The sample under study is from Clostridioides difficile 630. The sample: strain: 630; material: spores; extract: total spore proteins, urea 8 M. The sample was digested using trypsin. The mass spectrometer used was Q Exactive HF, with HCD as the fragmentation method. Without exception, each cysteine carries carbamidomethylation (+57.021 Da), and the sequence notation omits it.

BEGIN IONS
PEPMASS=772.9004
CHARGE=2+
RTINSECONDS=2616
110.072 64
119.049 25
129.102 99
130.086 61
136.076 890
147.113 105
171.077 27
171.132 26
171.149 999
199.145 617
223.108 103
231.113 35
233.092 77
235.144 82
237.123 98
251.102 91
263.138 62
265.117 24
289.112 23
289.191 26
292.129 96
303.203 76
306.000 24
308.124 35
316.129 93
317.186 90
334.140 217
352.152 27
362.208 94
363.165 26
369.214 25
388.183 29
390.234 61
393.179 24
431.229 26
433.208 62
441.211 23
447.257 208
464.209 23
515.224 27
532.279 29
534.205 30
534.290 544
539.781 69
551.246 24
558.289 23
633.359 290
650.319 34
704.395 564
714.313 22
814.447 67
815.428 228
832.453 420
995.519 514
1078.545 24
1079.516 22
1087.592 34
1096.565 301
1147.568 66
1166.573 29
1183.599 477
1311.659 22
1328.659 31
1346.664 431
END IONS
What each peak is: 147.113 is y1 +K; 303.203 is y3 +GV; 390.234 is y4 +S; 447.257 is y5 +G; 534.290 is y6 +S; 633.359 is y7 +V; 317.186 is y7²⁺; 704.395 is y8 +A; 832.453 is y9 +Q; 995.519 is y10 +Y; 1096.565 is y11 +T; 1183.599 is y12 +S; 1346.664 is y13 +Y; 199.145 is b2 +VV; 362.208 is b3 +Y; 129.102 is y1-H2O; 130.086 is y1-NH3; 814.447 is y9-H2O; 815.428 is y9-NH3; 1078.545 is y11-H2O; 539.781 is y11-H2O²⁺; 1166.573 is y12-NH3; 1328.659 is y13-H2O; 431.229 is b4-H2O; 532.279 is b5-H2O; 171.149 is a2; 223.108 is int YS-CO; 233.092 is int YS-H2O; 235.144 is int VY-CO; 237.123 is int TY-CO; 251.102 is int YS; 263.138 is int VY; 265.117 is int TY; 292.129 is int YQ; 334.140 is int YST-H2O; 352.152 is int YST; 363.165 is int YQA; 393.179 is int TYQ; 136.076 is imm. Y
What it could be:
- VVYSTYQAVSGSGVK	almost certain, 99%
Formula: C69H109N17O23
Cleavages seen: 12 of 14
Taxon: Clostridioides difficile
Measured neutral mass: 1543.786 Da
Stretches of unproven order: G13-V14